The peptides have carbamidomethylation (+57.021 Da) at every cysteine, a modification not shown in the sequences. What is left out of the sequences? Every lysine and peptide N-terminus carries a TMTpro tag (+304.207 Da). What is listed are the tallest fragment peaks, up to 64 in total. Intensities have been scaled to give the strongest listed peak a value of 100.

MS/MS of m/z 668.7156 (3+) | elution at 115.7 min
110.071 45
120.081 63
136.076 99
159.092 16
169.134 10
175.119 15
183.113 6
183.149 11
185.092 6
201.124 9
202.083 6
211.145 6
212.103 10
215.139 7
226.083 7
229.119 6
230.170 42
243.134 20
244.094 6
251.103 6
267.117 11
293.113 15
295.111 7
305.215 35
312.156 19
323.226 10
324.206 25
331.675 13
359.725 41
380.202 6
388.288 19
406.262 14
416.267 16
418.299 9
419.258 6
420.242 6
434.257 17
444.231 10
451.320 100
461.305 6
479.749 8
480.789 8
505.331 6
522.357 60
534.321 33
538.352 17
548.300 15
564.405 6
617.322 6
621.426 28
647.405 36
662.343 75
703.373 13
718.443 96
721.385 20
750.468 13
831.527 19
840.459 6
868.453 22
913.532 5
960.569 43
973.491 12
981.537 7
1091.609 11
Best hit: TQLALEMYEVAK
Posterior probability: 0.99
Modifications: only the fixed ones; Formula: C78[13C]14H152N16[15N]4O26S; Matched intensity: 50%; Cleavages seen: 11 of 11; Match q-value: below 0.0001
Explained peaks:
451.32 y1
522.36 y2
621.43 y3
750.47 y4
913.53 y5
406.26 b1
534.32 b2
647.41 b3
718.44 b4
831.53 b5
960.57 b6
1091.61 b7
505.33 y2-NH3
201.12 int. EV-CO
215.14 int. LE-CO
229.12 int. EV
243.13 int. LE
267.12 int. MY-CO
293.11 int. YE
295.11 int. MY
136.08 Y immonium
305.22 whole tag

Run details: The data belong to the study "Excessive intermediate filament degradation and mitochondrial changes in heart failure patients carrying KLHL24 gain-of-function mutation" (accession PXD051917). Sample: Homo sapiens. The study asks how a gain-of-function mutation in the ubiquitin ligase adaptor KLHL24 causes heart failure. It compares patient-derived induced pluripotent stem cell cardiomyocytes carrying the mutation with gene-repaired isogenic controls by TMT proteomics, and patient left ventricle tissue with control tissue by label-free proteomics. Proteolysis: trypsin. These are HCD spectra acquired on Orbitrap Exploris 480.